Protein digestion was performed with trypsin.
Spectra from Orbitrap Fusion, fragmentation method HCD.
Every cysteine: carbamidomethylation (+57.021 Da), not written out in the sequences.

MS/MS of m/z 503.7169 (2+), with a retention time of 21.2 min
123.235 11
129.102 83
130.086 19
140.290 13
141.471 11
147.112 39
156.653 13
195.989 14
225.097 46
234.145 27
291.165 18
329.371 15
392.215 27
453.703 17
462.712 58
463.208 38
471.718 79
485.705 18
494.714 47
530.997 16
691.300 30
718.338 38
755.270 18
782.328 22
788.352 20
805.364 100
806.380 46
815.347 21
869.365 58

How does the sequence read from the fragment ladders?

For the precursor at m/z 503.7169 in charge state 2+, the neutral mass is 1005.419 Da.

Here is the y series, read from the C-terminus and starting from water plus a proton (19.018):
y1 147.112: +128.094 = K
y2 234.145: +87.033 = S
y3 291.165: +57.020 = G
y4 392.215: +101.050 = T
y? 782.328: +390.113 = an unread stretch
y? 869.365: +87.037 = S
Delta (MH+ - last y): 137.06 = H

From these steps alone: HS[390.113]TGSK.

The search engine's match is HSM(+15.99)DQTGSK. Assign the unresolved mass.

Gap 390.113 -> M(+15.99)DQ (390.121)
Peptide mass: 1005.419 Da (calculated).

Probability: 0.99
Fragment annotation:
129.102 y1-H2O
130.086 y1-NH3
147.112 y1
225.097 b2
234.145 y2
291.165 y3
392.215 y4
471.718 prec-CH4SO 2+
494.714 prec-H2O 2+
718.338 y7-CH4SO
755.270 b7-H2O
782.328 y7
805.364 y8-CH4SO
869.365 y8